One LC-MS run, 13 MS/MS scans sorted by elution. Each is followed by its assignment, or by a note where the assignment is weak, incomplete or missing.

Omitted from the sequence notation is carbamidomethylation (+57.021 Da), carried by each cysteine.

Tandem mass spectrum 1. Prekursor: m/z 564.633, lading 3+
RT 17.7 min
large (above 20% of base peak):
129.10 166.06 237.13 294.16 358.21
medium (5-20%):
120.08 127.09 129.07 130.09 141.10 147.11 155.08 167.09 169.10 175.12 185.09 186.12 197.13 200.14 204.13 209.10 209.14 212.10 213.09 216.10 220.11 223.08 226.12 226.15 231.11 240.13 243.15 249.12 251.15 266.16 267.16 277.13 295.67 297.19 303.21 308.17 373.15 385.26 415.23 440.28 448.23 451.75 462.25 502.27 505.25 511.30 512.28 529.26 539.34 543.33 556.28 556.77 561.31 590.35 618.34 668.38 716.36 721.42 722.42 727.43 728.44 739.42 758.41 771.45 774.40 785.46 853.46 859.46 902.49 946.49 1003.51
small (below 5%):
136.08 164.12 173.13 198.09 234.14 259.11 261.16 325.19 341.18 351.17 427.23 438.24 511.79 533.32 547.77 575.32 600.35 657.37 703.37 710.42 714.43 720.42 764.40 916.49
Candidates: {"AGQIRYSVREEIDR": "65%"}
Peak labels: {"175.12": "y1", "916.49": "y7", "1003.51": "y8", "502.27": "y8++", "129.07": "b2", "438.24": "b8++", "136.08": "imm. Y"}

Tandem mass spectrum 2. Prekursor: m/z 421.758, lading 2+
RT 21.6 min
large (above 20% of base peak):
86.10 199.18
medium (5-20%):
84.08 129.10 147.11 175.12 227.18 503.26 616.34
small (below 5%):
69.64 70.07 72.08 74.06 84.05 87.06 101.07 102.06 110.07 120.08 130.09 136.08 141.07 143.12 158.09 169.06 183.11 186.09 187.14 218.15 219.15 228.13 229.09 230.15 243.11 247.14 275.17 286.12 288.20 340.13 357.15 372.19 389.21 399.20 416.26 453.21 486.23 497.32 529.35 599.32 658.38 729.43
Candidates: {"LLLNNGAK": "99%"}
Modified residues: none; Calculated monoisotopic mass: 841.5022 Da; Matched intensity: 77%; Order taken from the database: none
Peak labels: {"147.11": "y1", "218.15": "y2", "275.17": "y3", "389.21": "y4", "503.26": "y5", "616.34": "y6", "729.43": "y7", "227.18": "b2", "129.10": "y1-H2O", "130.09": "y1-NH3", "372.19": "y4-NH3", "486.23": "y5-NH3", "599.32": "y6-NH3", "199.18": "a2", "228.13": "int(LN)", "229.09": "int(NN)", "243.11": "int(NGA)", "286.12": "int(NNG)", "357.15": "int(NNGA)", "399.20": "int(LNNG)", "84.08": "imm. K-NH3", "86.10": "imm. L/I", "87.06": "imm. N"}

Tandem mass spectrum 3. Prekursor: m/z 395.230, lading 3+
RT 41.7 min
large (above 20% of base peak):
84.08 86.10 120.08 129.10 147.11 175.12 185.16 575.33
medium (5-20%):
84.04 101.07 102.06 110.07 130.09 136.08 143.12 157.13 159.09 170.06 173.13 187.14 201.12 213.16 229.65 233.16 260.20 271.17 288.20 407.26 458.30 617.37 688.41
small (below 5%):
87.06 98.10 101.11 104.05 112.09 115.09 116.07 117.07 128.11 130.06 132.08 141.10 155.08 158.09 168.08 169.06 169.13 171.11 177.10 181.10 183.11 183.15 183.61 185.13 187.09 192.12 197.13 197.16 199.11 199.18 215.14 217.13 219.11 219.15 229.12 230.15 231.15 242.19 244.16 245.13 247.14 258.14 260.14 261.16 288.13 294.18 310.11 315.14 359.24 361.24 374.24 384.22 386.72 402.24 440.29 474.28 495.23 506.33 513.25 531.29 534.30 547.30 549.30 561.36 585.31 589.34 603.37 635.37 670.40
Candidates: {"KVSSFEVFLK": "99%"}
Modified residues: none; Calculated monoisotopic mass: 1182.6649 Da; Matched intensity: 49%; Order taken from the database: K1-S4
Peak labels: {"147.11": "y1", "260.20": "y2", "407.26": "y3", "506.33": "y4", "635.37": "y5", "402.24": "b4", "549.30": "b5", "129.10": "y1-H2O", "130.09": "y1-NH3", "242.19": "y2-H2O", "617.37": "y5-H2O", "384.22": "b4-H2O", "531.29": "b5-H2O", "101.11": "a1", "374.24": "a4", "84.04": "imm. E-H2O", "84.08": "imm. K-NH3", "86.10": "imm. L/I", "102.06": "imm. E", "120.08": "imm. F"}

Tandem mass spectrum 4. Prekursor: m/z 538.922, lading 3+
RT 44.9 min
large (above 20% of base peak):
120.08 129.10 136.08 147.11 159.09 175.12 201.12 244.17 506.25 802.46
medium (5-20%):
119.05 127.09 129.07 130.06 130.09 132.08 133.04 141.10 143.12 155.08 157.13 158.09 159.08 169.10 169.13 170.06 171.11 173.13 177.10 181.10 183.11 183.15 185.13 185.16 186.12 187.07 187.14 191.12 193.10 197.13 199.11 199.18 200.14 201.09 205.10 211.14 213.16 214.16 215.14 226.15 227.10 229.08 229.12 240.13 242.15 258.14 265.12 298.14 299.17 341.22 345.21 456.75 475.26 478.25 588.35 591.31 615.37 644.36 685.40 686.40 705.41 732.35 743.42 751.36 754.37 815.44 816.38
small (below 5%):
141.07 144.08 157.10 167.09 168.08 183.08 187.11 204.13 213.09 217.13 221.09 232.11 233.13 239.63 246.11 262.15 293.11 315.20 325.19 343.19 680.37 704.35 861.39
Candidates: {"RWYPEEYEFAPK": "99%"}
Modified residues: none; Calculated monoisotopic mass: 1613.7514 Da; Matched intensity: 37%; Order taken from the database: R1-W2, P4-E5, E8-F9
Peak labels: {"147.11": "y1", "244.17": "y2", "315.20": "y3", "591.31": "y5", "754.37": "y6", "343.19": "b2", "506.25": "b3", "732.35": "b5", "861.39": "b6", "129.10": "y1-H2O", "130.09": "y1-NH3", "226.15": "y2-H2O", "478.25": "a3", "704.35": "a5", "120.08": "imm. F", "136.08": "imm. Y", "159.09": "imm. W"}

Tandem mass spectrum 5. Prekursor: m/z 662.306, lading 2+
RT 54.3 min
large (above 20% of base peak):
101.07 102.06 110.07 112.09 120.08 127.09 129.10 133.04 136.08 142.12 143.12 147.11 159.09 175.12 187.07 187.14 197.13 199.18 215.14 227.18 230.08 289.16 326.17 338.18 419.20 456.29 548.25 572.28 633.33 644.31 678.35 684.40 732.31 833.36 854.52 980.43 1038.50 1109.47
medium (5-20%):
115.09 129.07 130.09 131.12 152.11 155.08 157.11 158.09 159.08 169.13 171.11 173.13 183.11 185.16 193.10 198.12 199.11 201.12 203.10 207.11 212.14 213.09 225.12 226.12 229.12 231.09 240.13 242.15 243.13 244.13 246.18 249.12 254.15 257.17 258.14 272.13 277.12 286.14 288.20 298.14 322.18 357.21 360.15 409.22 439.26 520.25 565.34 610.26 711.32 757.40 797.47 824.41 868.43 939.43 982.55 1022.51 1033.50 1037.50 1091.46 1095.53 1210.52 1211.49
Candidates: {"LTEFTCYSFR": "99%"}
Modified residues: only the fixed ones; Calculated monoisotopic mass: 1322.5965 Da; Matched intensity: 37%; Order taken from the database: none
Peak labels: {"175.12": "y1", "322.18": "y2", "409.22": "y3", "572.28": "y4", "732.31": "y5", "833.36": "y6", "980.43": "y7", "1109.47": "y8", "1210.52": "y9", "215.14": "b2", "157.11": "y1-H2O", "158.09": "y1-NH3", "1091.46": "y8-H2O", "197.13": "b2-H2O", "326.17": "b3-H2O", "187.14": "a2", "102.06": "imm. E", "112.09": "imm. R-NH3", "120.08": "imm. F", "133.04": "imm. C(cam)", "136.08": "imm. Y"}

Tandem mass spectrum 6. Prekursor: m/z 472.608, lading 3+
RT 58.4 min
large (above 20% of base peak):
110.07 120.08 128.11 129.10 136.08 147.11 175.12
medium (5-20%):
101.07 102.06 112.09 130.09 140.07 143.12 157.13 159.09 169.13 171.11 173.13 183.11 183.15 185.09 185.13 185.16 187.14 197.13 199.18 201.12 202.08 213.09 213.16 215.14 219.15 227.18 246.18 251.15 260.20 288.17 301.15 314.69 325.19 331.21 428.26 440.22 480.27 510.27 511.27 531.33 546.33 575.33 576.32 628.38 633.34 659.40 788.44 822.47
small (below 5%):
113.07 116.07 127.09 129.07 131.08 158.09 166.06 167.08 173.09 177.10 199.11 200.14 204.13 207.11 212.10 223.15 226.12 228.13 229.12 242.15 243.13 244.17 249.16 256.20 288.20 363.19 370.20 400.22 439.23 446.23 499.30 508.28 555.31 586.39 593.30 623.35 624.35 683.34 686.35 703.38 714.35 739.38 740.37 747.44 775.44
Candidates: {"QTLLHYISNVVK isolated at M+1": "90%"}
Modified residues: none; Calculated monoisotopic mass: 1413.7980 Da; Matched intensity: 31%; Order taken from the database: Q1-L4, S8-N9
Peak labels: {"147.11": "y1", "246.18": "y2", "173.13": "y3++", "546.33": "y5", "659.40": "y6", "822.47": "y7", "480.27": "y8++", "129.10": "y1-H2O", "130.09": "y1-NH3", "212.10": "b2-H2O", "213.09": "b2-NH3", "325.19": "b3-H2O", "575.33": "b5-H2O", "576.32": "b5-NH3", "288.17": "b5-H2O++", "739.38": "b6-NH3", "101.07": "a1", "301.15": "int(SNV)", "110.07": "imm. H", "136.08": "imm. Y"}

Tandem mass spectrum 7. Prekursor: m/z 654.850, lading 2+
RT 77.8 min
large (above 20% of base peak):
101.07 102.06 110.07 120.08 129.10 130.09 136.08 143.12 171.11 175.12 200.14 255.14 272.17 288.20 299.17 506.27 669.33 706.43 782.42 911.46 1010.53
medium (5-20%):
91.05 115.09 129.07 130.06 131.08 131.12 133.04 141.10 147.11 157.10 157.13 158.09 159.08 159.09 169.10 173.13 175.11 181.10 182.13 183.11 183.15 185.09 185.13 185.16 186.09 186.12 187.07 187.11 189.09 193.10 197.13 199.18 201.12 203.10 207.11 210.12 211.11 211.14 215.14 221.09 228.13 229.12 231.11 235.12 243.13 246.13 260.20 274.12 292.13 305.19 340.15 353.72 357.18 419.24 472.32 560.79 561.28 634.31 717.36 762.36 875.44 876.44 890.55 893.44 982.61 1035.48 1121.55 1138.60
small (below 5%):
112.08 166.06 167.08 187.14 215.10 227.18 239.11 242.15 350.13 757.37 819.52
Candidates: {"GIQVELYSFPR": "99%"}
Modified residues: none; Calculated monoisotopic mass: 1307.6874 Da; Matched intensity: 53%; Order taken from the database: G1-I2
Peak labels: {"175.12": "y1", "272.17": "y2", "419.24": "y3", "506.27": "y4", "669.33": "y5", "782.42": "y6", "911.46": "y7", "1010.53": "y8", "1138.60": "y9", "171.11": "b2", "299.17": "b3", "158.09": "y1-NH3", "255.14": "y2-NH3", "1121.55": "y9-NH3", "560.79": "y9-H2O++", "561.28": "y9-NH3++", "143.12": "a2", "200.14": "int(QV-CO)", "215.14": "int(EL-CO)", "228.13": "int(QV)", "242.15": "int(IQ)", "243.13": "int(EL)", "357.18": "int(QVE)", "101.07": "imm. Q", "102.06": "imm. E", "120.08": "imm. F", "136.08": "imm. Y"}

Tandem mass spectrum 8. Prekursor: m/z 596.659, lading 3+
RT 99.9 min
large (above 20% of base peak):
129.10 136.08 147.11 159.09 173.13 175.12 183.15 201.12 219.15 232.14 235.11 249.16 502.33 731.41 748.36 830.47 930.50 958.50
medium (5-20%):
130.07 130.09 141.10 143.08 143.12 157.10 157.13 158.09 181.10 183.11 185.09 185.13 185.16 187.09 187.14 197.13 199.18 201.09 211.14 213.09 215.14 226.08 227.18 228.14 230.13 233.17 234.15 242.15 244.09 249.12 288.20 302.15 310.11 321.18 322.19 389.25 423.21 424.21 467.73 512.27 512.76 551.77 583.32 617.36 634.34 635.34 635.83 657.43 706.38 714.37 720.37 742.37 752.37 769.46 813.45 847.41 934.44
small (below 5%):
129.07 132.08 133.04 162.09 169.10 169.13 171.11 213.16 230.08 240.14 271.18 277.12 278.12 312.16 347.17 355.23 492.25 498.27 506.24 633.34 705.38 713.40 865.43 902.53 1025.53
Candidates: {"DFSRLEPLVNDLTLR": "99%"}
Modified residues: none; Calculated monoisotopic mass: 1786.9577 Da; Matched intensity: 33%; Order taken from the database: D1-R4, L5-E6
Peak labels: {"175.12": "y1", "288.20": "y2", "389.25": "y3", "502.33": "y4", "617.36": "y5", "731.41": "y6", "830.47": "y7", "506.24": "b4", "748.36": "b6", "423.21": "b7++", "958.50": "b8", "158.09": "y1-NH3", "271.18": "y2-NH3", "714.37": "y6-NH3", "813.45": "y7-NH3", "742.37": "b13-NH3++", "235.11": "a2", "720.37": "a6", "930.50": "a8"}

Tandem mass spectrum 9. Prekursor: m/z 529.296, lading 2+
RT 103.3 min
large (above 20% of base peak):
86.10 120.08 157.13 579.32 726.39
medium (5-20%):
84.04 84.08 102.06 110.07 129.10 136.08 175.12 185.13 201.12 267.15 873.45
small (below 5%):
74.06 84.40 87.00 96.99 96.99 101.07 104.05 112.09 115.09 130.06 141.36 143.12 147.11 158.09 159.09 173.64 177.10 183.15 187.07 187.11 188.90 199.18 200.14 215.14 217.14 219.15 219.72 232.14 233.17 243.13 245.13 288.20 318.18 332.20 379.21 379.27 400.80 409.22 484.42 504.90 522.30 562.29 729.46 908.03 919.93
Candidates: {"ALFFGLFSR": "99%"}
Modified residues: none; Calculated monoisotopic mass: 1056.5757 Da; Matched intensity: 67%; Order taken from the database: A1-L2, F7-S8
Peak labels: {"175.12": "y1", "409.22": "y3", "522.30": "y4", "579.32": "y5", "726.39": "y6", "873.45": "y7", "185.13": "b2", "332.20": "b3", "158.09": "y1-NH3", "245.13": "y2-NH3", "562.29": "y5-NH3", "157.13": "a2", "318.18": "int(FGL)", "86.10": "imm. L/I", "112.09": "imm. R-NH3", "120.08": "imm. F"}

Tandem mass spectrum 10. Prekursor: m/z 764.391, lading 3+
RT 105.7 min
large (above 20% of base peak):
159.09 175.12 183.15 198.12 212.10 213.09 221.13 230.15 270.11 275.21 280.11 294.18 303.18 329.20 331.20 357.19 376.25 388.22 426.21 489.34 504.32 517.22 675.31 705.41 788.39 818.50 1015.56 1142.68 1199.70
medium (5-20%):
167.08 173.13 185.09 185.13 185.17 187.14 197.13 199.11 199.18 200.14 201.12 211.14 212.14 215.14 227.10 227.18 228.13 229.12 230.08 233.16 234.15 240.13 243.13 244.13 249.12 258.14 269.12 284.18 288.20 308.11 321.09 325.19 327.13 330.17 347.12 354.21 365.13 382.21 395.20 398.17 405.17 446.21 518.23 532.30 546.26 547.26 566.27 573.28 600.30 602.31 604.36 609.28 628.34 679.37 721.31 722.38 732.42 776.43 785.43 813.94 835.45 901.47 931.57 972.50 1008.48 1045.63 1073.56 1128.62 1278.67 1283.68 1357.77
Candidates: {"TKDSGLFCVPLTALLEQDQR": "90%"}
Modified residues: only the fixed ones; Calculated monoisotopic mass: 2290.1627 Da; Matched intensity: 12%; Order taken from the database: T1-K2, D3-L6, F7-V9, P10-L11, T12-A13, Q17-D18
Peak labels: {"175.12": "y1", "303.18": "y2", "546.26": "y4", "675.31": "y5", "788.39": "y6", "901.47": "y7", "1073.56": "y9", "1283.68": "y11", "230.15": "b2", "602.31": "b6", "1008.48": "b9", "212.14": "b2-H2O", "446.21": "b8-H2O++"}

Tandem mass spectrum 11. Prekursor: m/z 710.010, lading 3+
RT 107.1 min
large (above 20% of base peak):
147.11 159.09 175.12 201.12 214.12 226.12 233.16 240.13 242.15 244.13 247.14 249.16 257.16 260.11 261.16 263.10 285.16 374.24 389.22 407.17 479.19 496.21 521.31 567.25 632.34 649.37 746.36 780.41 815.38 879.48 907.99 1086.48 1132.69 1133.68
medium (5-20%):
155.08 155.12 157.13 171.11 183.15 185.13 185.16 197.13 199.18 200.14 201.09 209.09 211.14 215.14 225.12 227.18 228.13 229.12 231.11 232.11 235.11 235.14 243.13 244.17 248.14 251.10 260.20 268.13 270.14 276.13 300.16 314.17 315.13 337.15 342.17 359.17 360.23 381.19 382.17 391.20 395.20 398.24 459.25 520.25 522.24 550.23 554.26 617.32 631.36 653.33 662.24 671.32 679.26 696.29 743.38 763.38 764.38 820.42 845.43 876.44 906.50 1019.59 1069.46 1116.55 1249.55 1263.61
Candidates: {"[Gln->pyro-Glu]-QGVNNAEKFDYVMQFLNK": "99%"}
Modified residues: cyclisation to pyroglutamate on the N-terminus; Calculated monoisotopic mass: 2127.0095 Da; Matched intensity: 43%; Order taken from the database: Q1-V3, K8-D10
Peak labels: {"147.11": "y1", "261.16": "y2", "374.24": "y3", "521.31": "y4", "649.37": "y5", "780.41": "y6", "879.48": "y7", "268.13": "b3", "382.17": "b4", "496.21": "b5", "567.25": "b6", "696.29": "b7", "1086.48": "b10", "1249.55": "b11", "244.13": "y2-NH3", "632.34": "y5-NH3", "763.38": "y6-NH3", "251.10": "b3-NH3", "479.19": "b5-NH3", "550.23": "b6-NH3", "1069.46": "b10-NH3", "240.13": "a3", "315.13": "int(NAE)", "359.17": "int(VMQ)", "389.22": "int(QFL)", "391.20": "int(KFD)", "407.17": "int(MQF)", "522.24": "int(YVMQ)", "554.26": "int(KFDY)"}

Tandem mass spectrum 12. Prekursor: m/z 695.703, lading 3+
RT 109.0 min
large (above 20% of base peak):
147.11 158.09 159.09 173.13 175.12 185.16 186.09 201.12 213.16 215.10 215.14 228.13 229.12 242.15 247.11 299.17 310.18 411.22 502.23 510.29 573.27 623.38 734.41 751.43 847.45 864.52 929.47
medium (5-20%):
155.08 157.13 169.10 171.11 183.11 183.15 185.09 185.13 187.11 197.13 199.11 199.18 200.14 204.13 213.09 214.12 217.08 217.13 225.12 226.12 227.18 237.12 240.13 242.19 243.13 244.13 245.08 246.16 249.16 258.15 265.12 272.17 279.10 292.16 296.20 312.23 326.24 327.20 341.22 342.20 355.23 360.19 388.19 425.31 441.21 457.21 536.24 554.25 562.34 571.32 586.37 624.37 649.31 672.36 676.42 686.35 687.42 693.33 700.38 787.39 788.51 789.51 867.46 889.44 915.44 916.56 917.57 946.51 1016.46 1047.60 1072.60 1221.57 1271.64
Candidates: {"[Gln->pyro-Glu]-QYINAIKDYELQLVTYK": "98%"}
Modified residues: cyclisation to pyroglutamate on the N-terminus; Calculated monoisotopic mass: 2084.0830 Da; Matched intensity: 37%; Order taken from the database: Q1-I3, Y9-E10
Peak labels: {"147.11": "y1", "310.18": "y2", "411.22": "y3", "510.29": "y4", "623.38": "y5", "751.43": "y6", "864.52": "y7", "1271.64": "y10", "700.38": "y11++", "388.19": "b3", "502.23": "b4", "573.27": "b5", "686.35": "b6", "929.47": "b8", "1221.57": "b10", "292.16": "y2-H2O", "734.41": "y6-NH3", "247.11": "a2", "360.19": "a3", "299.17": "int(INA)", "341.22": "int(QLV)", "355.23": "int(LQL)", "536.24": "int(KDYE)"}

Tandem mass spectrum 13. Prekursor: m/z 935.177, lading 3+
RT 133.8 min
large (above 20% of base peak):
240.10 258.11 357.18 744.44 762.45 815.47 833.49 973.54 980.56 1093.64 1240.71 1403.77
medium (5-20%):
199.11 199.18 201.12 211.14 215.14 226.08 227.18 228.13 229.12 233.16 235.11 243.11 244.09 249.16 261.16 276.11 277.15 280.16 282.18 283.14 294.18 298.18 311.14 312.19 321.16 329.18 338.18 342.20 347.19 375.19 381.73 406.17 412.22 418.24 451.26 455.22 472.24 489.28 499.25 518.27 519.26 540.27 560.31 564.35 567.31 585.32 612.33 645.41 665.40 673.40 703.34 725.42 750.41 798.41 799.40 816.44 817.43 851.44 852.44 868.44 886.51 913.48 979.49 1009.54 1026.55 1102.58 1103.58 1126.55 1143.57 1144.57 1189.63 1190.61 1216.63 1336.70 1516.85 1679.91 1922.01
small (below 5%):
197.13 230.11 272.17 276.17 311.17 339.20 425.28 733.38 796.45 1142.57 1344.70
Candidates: {"SSTVPIPTVNQYLYFLFAPTLIYR": "99%"}
Modified residues: none; Calculated monoisotopic mass: 2802.4996 Da; Matched intensity: 65%; Order taken from the database: S1-T3, P7-V9, N10-Q11, Y23-R24
Peak labels: {"338.18": "y2", "451.26": "y3", "564.35": "y4", "665.40": "y5", "762.45": "y6", "381.73": "y6++", "833.49": "y7", "980.56": "y8", "1093.64": "y9", "1240.71": "y10", "1403.77": "y11", "1516.85": "y12", "1679.91": "y13", "1922.01": "y15", "276.11": "b3", "375.19": "b4", "472.24": "b5", "585.32": "b6", "321.16": "y2-NH3", "744.44": "y6-H2O", "815.47": "y7-H2O", "750.41": "y12-NH3++", "258.11": "b3-H2O", "357.18": "b4-H2O", "567.31": "b6-H2O", "347.19": "a4", "197.13": "int(VP)", "199.11": "int(PT)", "199.18": "int(LI-CO)", "201.12": "int(TV)", "211.14": "int(PI)", "215.14": "int(TL)", "227.18": "int(LI)", "233.16": "int(FL-CO)", "243.11": "int(NQ)", "249.16": "int(YL-CO)", "261.16": "int(FL)", "277.15": "int(YL)", "280.16": "int(TVP-H2O)", "283.14": "int(YF-CO)", "294.18": "int(IPT-H2O)", "298.18": "int(TVP)", "311.14": "int(YF)", "312.19": "int(IPT)", "406.17": "int(NQY)", "412.22": "int(PTVN)", "703.34": "int(PTVNQY)"}

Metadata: The specimen is from Homo sapiens. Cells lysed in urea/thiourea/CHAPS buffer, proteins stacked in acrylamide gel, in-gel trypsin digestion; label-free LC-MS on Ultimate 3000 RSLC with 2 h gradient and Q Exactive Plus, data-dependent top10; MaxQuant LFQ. Recorded for this sample: strain: SW1710; material: cultured cells; genotype: HDAC5 overexpression (lentiviral); health: urothelial carcinoma; medium: DMEM GlutaMAX with 10% fetal calf serum. Cleaved with trypsin. Ions fragmented via HCD.